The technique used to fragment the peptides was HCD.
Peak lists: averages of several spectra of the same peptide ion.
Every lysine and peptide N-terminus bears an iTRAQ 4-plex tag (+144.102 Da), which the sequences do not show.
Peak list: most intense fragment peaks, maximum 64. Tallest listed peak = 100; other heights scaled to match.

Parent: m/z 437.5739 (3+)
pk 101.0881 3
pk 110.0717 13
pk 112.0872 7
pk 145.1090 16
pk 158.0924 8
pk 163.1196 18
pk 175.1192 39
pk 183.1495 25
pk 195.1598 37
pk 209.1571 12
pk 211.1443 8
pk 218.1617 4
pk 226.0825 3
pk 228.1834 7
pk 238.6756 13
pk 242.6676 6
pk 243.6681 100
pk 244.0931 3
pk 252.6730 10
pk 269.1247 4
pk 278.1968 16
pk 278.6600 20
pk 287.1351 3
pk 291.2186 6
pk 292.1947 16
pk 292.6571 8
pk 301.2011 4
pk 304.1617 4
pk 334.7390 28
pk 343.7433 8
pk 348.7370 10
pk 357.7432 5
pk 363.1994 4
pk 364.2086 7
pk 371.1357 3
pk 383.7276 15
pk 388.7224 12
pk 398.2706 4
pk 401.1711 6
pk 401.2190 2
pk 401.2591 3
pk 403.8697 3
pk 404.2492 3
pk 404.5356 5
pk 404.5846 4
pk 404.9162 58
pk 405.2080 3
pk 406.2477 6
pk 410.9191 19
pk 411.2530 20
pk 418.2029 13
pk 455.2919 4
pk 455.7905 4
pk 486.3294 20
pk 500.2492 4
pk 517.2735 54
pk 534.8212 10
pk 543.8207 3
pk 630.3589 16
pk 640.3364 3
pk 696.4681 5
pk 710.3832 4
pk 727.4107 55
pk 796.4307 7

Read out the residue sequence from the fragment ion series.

Charge 3+ and m/z 437.5739 put the neutral mass of the precursor at 1309.700 Da.

y series, C-terminal end first, starting from the mass of water plus a proton (19.018):
y1 175.1192: +156.1014 = R
y2 304.1617: +129.0425 = E
y3 418.2029: +114.0412 = N
y4 517.2735: +99.0706 = V
y5 630.3589: +113.0854 = L/I
y6 727.4107: +97.0518 = P
From the last y ion up to MH+: 583.30 = unidentified residues

Result: [583.30 Da]PLVNER, incomplete where a mass is shown. I and L are not distinguished.

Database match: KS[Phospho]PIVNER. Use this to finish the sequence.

Gap 583.30 -> [iTRAQ4plex]-K[iTRAQ4plex]S[Phospho] (583.297)
Peptide mass: 1309.700 Da (calculated).

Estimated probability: 99%
Identified fragments:
175.12,y1
304.16,y2
418.20,y3
517.27,y4
630.36,y5
727.41,y6
364.21,y6^2
209.16,b1^2
292.66,b2^2
158.09,y1-NH3
287.14,y2-NH3
500.25,y4-NH3
710.38,y6-NH3
796.43,y7-H3PO4
486.33,b2-H3PO4
243.67,b2-H3PO4^2
292.19,b3-H3PO4^2
696.47,b4-H3PO4
348.74,b4-H3PO4^2
388.72,b4-H2O^2
398.27,b5-H3PO4^2
455.29,b6-H3PO4^2
404.92,p-H3PO4^3
183.15,int PI-CO
211.14,int PI
226.08,int NE-H2O
244.09,int NE
112.09,R-NH3 immonium
145.11,intact tag
455.79,b6-H3PO4^2 iso1